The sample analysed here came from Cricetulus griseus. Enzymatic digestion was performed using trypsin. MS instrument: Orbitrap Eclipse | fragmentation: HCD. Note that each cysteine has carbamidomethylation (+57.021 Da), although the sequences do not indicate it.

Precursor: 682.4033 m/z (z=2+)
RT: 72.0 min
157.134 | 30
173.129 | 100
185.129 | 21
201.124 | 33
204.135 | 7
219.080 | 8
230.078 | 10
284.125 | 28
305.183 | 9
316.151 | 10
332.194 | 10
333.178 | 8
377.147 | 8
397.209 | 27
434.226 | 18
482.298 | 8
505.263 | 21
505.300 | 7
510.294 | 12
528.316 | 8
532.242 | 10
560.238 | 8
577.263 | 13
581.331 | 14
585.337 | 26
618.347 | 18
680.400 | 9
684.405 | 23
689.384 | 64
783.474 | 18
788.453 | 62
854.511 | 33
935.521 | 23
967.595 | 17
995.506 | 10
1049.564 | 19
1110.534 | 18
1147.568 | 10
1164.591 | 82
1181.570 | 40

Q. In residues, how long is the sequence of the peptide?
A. A total of 15 residues.

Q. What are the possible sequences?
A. PGELLAVVGPVGAGK (almost certain)

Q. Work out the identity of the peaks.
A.
mz,ion
204.14,y2
284.13,b3
332.19,y4
397.21,b4
482.30,a5
510.29,b5
528.32,y6
581.33,b6
585.34,y7
680.40,b7
684.41,y8
783.47,y9
854.51,y10
967.60,y11